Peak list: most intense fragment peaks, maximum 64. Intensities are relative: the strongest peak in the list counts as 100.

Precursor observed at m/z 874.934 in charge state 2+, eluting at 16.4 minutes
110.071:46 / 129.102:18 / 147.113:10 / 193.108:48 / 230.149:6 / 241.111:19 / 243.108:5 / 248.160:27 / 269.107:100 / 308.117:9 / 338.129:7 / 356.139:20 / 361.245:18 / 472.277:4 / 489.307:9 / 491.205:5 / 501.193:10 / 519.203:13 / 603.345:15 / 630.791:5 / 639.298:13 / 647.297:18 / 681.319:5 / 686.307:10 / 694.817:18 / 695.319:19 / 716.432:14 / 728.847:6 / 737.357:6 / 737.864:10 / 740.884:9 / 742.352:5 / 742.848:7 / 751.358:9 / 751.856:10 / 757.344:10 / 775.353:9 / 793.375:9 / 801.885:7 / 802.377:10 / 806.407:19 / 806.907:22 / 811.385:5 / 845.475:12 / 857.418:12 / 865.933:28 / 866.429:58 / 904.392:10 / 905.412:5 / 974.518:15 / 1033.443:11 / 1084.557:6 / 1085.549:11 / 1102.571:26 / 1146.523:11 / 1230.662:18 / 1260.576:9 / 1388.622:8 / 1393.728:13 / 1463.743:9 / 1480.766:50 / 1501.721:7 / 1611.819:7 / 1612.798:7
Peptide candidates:
1. HMSYKQEELNQLTK: 99%
Mods: none
Intensity explained: 86%
Bond coverage: 13 of 13
Source protein: HlyD family efflux transporter periplasmic adaptor subunit (Amuc_0694, B2UPZ6)
Position in protein: 151-164
Annotation:
- 110.07: H immonium
- 129.10: y1-H2O
- 147.11: y1
- 230.15: y2-H2O
- 241.11: a2
- 243.11: int(NQ)
- 248.16: y2
- 269.11: b2
- 338.13: b3-H2O
- 356.14: b3
- 361.25: y3
- 472.28: y4-NH3
- 489.31: y4
- 491.21: a4
- 501.19: b4-H2O
- 519.20: b4
- 603.35: y5
- 630.79: b10^2
- 647.30: b5
- 686.31: b11-NH3^2
- 694.82: b11^2
- 695.32: b11^2 isotope
- 716.43: y6
- 740.88: y12^2
- 742.35: b12-H2O^2
- 742.85: b12-NH3^2
- 751.36: b12^2
- 751.86: b12^2 isotope
- 757.34: b6-H2O
- 775.35: b6
- 793.38: b13-NH3^2
- 801.89: b13^2
- 806.41: y13^2
- 806.91: y13^2 isotope
- 845.48: y7
- 865.93: precursor-H2O^2
- 866.43: precursor-NH3^2
- 904.39: b7
- 974.52: y8
- 1033.44: b8
- 1084.56: y9-H2O
- 1085.55: y9-NH3
- 1102.57: y9
- 1146.52: b9
- 1230.66: y10
- 1260.58: b10
- 1388.62: b11
- 1393.73: y11
- 1463.74: y12-NH3
- 1480.77: y12
- 1501.72: b12
- 1611.82: y13

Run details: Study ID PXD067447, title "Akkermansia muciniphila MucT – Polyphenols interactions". This sample is of Akkermansia muciniphila ATCC BAA-835 origin. Recorded for this sample: strain: MucT (ATCC BAA-835); material: cells; medium: basal medium; treatment: vehicle control; time: 21 h. Digestion: trypsin. Spectra from Orbitrap Exploris 480, fragmentation method HCD.